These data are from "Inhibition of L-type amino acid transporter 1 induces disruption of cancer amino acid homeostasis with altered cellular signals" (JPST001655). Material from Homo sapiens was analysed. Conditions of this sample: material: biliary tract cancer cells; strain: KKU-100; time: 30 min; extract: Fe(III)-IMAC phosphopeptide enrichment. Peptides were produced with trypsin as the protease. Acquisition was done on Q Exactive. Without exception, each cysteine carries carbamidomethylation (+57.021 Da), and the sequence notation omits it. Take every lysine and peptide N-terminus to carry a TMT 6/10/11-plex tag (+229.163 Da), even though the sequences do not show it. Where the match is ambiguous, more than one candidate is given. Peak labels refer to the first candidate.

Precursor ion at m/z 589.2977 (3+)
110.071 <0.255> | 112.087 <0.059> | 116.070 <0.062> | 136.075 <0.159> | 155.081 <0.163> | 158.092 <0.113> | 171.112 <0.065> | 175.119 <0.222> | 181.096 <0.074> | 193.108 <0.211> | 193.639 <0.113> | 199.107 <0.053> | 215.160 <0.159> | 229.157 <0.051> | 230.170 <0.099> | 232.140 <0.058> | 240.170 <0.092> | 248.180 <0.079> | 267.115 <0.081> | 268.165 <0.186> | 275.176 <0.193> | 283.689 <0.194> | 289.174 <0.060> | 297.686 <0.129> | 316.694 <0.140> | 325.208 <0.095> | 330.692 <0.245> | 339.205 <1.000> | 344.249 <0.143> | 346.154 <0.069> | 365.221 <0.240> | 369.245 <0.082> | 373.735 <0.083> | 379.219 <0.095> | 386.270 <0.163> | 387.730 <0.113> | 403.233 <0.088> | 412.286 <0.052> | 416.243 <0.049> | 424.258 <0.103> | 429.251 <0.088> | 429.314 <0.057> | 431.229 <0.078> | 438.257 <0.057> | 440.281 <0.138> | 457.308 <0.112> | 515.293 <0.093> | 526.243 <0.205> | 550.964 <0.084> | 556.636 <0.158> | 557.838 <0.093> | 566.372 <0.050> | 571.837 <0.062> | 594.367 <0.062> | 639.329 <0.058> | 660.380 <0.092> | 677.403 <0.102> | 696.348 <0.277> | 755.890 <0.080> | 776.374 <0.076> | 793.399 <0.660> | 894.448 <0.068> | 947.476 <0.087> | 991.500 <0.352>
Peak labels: 175.119 = y1+ +R, 232.140 = y2+ +G, 526.243 = y4+ +YM, 639.329 = y5+ +I, 696.348 = y6+ +G, 793.399 = y7+ +P, 894.448 = y8+ +T, 991.500 = y9+ +P, 386.270 = b1+ +R, 193.639 = b1++, 457.308 = b2+ +A, 229.157 = b2++, 594.367 = b3+ +H, 297.686 = b3++, 158.092 = y1-NH3+, 346.154 = y3-NH3+, 776.374 = y7-NH3+, 440.281 = b2-NH3+, 289.174 = b3-NH3++, 677.403 = b4-H3PO4+, 339.205 = b4-H3PO4++, 387.730 = b5-H3PO4++, 438.257 = b6-H3PO4++, 515.293 = b8-H3PO4++, 571.837 = b9-H3PO4++, 429.314 = a2+, 566.372 = a3+, 556.636 = p-H3PO4+++, 155.081 = int. PG, 171.112 = int. GI, 181.096 = int. PT-H2O, 199.107 = int. PT, 268.165 = int. PGI, 431.229 = int. PGIY, 110.071 = imm. H, 112.087 = imm. R-NH3, 136.075 = imm. Y, 230.170 = intact tag
Hits:
- RAHT(+79.97)PTPGIYMGR, probability 99%
PTMs: phosphorylation on T4
Monoisotopic mass: 1764.8698 Da
Error: +0.9 ppm
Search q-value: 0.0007
From protein: Transformer-2 protein homolog alpha (TRA2A, Q13595)
Location: 199-211
Organism: Homo sapiens
Measured neutral mass: 1764.871 Da
Order not fixed by the main ion series: Y10-M11